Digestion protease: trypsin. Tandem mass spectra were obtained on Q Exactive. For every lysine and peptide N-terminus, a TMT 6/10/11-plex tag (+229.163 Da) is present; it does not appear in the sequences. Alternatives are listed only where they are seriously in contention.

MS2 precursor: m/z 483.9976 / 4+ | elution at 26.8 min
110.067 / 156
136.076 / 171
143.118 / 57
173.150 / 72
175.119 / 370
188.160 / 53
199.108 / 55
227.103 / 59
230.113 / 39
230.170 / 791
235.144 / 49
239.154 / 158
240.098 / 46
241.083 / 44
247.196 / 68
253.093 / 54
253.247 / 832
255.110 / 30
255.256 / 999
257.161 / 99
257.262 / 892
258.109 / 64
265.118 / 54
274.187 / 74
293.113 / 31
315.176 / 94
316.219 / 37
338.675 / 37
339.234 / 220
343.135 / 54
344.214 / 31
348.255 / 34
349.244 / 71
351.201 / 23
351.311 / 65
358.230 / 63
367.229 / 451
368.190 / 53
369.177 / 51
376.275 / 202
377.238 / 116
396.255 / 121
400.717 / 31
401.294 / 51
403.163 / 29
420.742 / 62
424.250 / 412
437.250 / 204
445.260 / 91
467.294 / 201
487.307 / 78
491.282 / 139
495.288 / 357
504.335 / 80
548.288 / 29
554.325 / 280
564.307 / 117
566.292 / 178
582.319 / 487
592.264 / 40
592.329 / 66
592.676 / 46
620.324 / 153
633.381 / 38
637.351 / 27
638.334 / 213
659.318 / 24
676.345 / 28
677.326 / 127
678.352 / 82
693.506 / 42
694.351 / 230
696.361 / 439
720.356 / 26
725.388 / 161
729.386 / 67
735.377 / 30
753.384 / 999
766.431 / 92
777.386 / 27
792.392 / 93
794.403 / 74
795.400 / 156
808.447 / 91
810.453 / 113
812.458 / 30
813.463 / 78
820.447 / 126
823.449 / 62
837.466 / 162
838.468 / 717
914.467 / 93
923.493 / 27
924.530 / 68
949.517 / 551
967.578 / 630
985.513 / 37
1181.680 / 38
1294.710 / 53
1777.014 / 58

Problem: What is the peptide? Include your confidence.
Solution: HGASGGGIGNTTQEYVR
Match probability: 0.99

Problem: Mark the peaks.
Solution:
  136.076 Y immonium
  175.119 y1
  230.170 tag ion
  257.161 y2-17
  274.187 y2
  338.675 y5-18^2
  339.234 a1
  367.229 b1
  368.190 b7-18^2
  396.255 a2
  424.250 b2
  437.250 y3
  467.294 a3
  495.288 b3
  554.325 a4
  564.307 b4-18
  566.292 y4
  582.319 b4
  620.324 b12^2
  677.326 y5-17
  678.352 b6-18
  694.351 y5
  696.361 b6
  725.388 a7
  735.377 b7-18
  753.384 b7
  777.386 y6-18
  795.400 y6
  923.493 b9

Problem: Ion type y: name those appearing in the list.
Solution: y1, y2, y3, y4, y5 and y6.

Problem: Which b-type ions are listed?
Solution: b1, b2, b3, b4, b6, b7, b9 and b12.

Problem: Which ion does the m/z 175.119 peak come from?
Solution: The signal at m/z 175.119 is annotated y1: the last residue (R), charge 1+.